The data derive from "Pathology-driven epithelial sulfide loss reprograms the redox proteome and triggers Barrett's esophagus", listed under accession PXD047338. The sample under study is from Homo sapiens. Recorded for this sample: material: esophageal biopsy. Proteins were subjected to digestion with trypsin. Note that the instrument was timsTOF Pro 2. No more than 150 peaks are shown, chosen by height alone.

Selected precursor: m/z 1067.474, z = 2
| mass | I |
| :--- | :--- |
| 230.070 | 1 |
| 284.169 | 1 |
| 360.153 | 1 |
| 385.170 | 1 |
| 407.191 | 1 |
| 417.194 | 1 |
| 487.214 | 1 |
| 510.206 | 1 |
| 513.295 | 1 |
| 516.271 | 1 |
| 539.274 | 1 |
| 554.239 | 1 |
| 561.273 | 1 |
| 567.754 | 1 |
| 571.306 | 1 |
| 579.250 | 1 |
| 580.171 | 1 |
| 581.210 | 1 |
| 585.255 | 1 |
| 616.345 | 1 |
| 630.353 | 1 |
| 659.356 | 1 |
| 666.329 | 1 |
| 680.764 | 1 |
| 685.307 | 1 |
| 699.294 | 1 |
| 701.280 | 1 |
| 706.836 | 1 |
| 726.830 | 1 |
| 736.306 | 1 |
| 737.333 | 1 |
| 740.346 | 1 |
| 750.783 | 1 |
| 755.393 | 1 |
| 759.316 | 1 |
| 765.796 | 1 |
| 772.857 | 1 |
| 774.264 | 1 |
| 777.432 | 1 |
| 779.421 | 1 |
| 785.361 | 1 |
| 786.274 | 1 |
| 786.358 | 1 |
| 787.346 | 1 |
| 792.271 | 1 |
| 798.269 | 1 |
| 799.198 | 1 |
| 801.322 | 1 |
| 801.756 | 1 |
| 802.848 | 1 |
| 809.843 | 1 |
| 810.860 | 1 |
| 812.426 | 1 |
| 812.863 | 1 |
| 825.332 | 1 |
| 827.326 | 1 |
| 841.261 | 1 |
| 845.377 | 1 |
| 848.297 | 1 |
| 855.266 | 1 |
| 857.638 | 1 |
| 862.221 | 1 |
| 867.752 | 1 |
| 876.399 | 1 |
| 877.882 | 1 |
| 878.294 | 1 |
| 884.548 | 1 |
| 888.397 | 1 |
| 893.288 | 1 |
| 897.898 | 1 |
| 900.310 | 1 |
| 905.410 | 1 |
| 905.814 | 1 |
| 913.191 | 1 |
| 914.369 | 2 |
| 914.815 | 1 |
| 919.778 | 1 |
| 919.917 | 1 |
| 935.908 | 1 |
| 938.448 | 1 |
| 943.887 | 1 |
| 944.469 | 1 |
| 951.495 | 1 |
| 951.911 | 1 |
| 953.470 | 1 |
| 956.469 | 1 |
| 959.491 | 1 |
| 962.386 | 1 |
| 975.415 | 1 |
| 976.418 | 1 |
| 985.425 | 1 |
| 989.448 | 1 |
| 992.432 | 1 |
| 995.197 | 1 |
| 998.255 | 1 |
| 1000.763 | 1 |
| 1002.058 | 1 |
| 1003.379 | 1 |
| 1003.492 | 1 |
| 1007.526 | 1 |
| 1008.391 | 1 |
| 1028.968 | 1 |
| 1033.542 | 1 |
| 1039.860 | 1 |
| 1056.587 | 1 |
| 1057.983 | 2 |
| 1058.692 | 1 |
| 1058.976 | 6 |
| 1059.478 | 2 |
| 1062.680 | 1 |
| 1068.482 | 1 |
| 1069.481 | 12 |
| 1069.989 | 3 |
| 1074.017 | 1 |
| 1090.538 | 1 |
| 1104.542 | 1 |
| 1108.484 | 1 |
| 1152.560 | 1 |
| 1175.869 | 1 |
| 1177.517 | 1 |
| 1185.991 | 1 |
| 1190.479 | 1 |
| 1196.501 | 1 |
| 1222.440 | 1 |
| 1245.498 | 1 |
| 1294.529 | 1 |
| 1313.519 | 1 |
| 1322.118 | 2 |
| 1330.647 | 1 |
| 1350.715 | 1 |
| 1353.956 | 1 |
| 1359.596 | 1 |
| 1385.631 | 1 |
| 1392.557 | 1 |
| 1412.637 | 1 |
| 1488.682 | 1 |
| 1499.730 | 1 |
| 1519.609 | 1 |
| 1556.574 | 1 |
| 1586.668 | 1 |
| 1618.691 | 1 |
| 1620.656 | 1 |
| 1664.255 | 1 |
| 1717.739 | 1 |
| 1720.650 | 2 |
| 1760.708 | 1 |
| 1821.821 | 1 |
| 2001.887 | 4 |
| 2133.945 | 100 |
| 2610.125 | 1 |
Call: NHEEEM(+15.99)KEFSNQVVGQVN (prob. 0.55)
Explained peaks:
2133.945 → prec
1058.976 → prec-NH3++
2001.887 → b17
1059.478 → prec-NH3++ isotope
914.369 → b7
1717.739 → b14
944.469 → y9
1519.609 → b12
951.911 → b16++
1618.691 → b13
801.322 → b13-NH3++
1190.479 → b9
992.432 → b17-H2O++
786.274 → b6
809.843 → b13++
516.271 → y5
666.329 → y12-NH3++